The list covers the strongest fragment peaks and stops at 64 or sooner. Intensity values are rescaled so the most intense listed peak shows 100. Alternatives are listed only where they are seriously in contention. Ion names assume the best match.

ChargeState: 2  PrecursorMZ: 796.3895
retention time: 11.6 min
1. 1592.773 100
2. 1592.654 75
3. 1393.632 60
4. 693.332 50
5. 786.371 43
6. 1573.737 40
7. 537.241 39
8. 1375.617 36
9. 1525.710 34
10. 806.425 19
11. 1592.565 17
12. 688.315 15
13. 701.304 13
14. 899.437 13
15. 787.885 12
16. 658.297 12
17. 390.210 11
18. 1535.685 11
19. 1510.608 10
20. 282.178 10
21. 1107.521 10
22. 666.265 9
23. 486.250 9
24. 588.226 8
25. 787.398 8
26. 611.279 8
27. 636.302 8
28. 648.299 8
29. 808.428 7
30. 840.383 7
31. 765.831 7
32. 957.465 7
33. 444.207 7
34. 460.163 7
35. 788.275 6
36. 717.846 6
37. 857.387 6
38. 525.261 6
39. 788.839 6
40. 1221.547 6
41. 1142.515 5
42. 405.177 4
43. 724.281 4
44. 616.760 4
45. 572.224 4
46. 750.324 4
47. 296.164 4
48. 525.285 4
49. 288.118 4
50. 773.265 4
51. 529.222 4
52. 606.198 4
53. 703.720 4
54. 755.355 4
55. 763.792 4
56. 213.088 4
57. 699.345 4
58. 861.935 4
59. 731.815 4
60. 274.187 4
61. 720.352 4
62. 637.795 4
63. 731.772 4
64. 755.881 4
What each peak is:
| m/z | ion |
|---|---|
| 1393.63 | y13 |
| 693.33 | y6 |
| 786.37 | b8 |
| 537.24 | y4 |
| 1375.62 | y13-18 |
| 806.43 | y7 |
| 688.32 | y13-18^2 |
| 899.44 | b9 |
| 787.89 | parent-17^2 |
| 658.30 | b7 |
| 390.21 | y3 |
| 282.18 | b3-18 |
| 486.25 | b5 |
| 787.40 | parent-18^2 |
| 611.28 | y11^2 |
| 636.30 | y5 |
| 525.26 | y9^2 |
| 1221.55 | y11 |
| 288.12 | internal-TAN[Deamidated] |
| 637.80 | y12-18^2 |
Interpretation: VVTAN[Deamidated]GDQLGVM[Oxidation]NTR
Conf.: highly likely, 95%
Runners-up: none found
PTMs: deamidation on N5 and oxidation on M12
Calculated monoisotopic mass: 1590.7672 Da
Backbone bonds with an ion: 10 of 14
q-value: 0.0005
Protein match: Translation initiation factor IF-3 (infC, B2UMJ5)
Observed mass: 1590.764 Da
Residues whose order the peaks leave open: T3-A4, N13-R15

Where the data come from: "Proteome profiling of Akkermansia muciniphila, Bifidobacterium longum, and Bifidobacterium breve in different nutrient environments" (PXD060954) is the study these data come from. Derived from Akkermansia muciniphila ATCC BAA-835. Experimental condition: strain: ATCC BAA-835; treatment: monoculture; medium: BHI base medium; material: cell pellet; time: 24 h. Digestion was done with trypsin. Spectra from timsTOF Pro.